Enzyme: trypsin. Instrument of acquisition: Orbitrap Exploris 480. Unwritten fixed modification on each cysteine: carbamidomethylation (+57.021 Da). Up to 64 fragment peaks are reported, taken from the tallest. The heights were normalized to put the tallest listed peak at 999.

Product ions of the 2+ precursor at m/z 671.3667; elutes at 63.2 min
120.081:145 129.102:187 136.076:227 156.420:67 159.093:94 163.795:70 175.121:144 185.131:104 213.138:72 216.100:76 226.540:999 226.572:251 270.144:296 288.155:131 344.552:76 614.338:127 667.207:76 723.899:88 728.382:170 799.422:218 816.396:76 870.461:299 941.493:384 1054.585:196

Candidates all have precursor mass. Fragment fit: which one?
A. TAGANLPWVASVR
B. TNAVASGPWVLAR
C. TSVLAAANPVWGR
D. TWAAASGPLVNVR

TSVLAAANPVWGR, choice C. The counts of b and y ions that match are 1 for A, 2 for B, 8 for C and 2 for D.

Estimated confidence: confident, 99%
Assigned peaks: 941.493 = y9, 870.461 = y8, 270.144 = b3-H2O, 799.422 = y7, 1054.585 = y10, 728.382 = b8, 175.121 = y1, 288.155 = b3, 614.338 = y5, 159.093 = imm. W